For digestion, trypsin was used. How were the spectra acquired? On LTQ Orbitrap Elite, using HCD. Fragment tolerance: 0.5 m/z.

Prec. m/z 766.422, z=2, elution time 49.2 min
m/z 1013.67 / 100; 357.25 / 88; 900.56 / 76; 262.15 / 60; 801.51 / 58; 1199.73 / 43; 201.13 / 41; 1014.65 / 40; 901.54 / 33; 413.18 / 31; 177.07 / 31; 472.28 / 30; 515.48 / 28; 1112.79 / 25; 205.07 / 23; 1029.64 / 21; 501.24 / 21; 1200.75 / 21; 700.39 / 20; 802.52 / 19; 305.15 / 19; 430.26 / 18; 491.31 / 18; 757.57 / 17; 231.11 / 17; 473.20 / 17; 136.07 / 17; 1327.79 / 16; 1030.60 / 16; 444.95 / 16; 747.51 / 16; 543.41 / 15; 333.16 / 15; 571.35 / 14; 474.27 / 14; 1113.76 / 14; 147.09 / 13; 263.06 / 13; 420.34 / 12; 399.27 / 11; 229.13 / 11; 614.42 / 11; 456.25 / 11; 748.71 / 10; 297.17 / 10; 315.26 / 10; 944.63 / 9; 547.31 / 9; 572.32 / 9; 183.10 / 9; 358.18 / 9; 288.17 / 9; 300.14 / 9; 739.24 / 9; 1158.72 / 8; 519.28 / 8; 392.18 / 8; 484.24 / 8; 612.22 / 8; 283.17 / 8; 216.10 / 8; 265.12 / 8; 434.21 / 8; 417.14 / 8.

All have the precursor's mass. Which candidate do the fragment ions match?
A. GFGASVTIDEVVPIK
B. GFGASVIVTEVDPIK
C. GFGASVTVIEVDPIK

Select B (GFGASVIVTEVDPIK). How many b and y ions match? 12 for A, 16 for B and 14 for C.

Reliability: secure
Labelled peaks:
- y1+ +K, 147.09
- y3+ +PI, 357.25
- y4+ +D, 472.28
- y5+ +V, 571.35
- y6+ +E, 700.39
- y7+ +T, 801.51
- y8+ +V, 900.56
- y9+ +I, 1013.67
- y10+ +V, 1112.79
- y11+ +S, 1199.73
- y13+ +GA, 1327.79
- b2+ +GF, 205.07
- b3+ +G, 262.15
- b4+ +A, 333.16
- b5+ +S, 420.34
- b6+ +V, 519.28
- b4-H2O+, 315.26
- b6-H2O+, 501.24
- b7-H2O+, 614.42
- a2+, 177.07
- a4+, 305.15
- a5+, 392.18
- a6+, 491.31
- precursor-H2O++, 757.57
- y3+ iso1, 358.18
- y7+ iso1, 802.52
- y8+ iso1, 901.54
- y9+ iso1, 1014.65
- y10+ iso1, 1113.76
- y11+ iso1, 1200.75